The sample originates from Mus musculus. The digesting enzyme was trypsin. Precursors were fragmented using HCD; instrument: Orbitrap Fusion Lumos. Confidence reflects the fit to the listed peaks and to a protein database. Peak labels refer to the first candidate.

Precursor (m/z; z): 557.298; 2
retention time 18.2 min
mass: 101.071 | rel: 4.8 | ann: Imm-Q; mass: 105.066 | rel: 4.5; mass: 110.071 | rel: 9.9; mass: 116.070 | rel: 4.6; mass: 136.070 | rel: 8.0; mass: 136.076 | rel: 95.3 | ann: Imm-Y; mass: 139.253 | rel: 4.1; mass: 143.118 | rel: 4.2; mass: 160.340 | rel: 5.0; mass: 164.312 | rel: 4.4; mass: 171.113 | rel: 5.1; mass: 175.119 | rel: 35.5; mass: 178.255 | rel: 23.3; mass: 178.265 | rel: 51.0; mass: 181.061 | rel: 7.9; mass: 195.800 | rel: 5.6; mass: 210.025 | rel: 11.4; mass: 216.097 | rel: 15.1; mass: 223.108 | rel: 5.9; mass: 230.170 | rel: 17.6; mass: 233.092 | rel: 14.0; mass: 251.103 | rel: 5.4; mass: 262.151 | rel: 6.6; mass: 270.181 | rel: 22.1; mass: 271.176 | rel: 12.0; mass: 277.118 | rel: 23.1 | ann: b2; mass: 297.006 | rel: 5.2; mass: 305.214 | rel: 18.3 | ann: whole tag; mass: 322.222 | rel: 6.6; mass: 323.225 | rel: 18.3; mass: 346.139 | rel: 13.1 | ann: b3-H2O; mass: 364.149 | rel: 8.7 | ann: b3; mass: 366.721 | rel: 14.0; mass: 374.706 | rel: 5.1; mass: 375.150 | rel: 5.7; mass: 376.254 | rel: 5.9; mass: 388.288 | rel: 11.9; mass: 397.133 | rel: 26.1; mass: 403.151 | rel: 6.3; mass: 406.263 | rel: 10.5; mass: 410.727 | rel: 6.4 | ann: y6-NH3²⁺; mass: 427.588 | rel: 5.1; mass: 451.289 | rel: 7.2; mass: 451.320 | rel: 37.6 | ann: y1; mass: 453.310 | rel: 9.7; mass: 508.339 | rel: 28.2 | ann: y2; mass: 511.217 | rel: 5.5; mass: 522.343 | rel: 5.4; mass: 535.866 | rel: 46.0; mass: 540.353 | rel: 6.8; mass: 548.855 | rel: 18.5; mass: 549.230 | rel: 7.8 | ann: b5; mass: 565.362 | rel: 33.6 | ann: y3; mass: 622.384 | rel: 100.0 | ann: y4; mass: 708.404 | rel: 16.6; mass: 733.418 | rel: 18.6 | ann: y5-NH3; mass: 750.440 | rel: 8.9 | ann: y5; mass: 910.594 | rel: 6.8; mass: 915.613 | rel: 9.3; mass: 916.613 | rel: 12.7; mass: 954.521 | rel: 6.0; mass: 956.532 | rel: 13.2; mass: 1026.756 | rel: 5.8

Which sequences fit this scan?
(ac)-AYSQGGGK(tmtpro)
Estimated confidence: 0.99

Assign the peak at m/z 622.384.
The peak at m/z 622.384 is the ion y4, which here means the last 4 residues (GGGK), charge 1+.

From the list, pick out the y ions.
y1, y2, y3, y4 and y5.

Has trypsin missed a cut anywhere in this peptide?
Count: 0.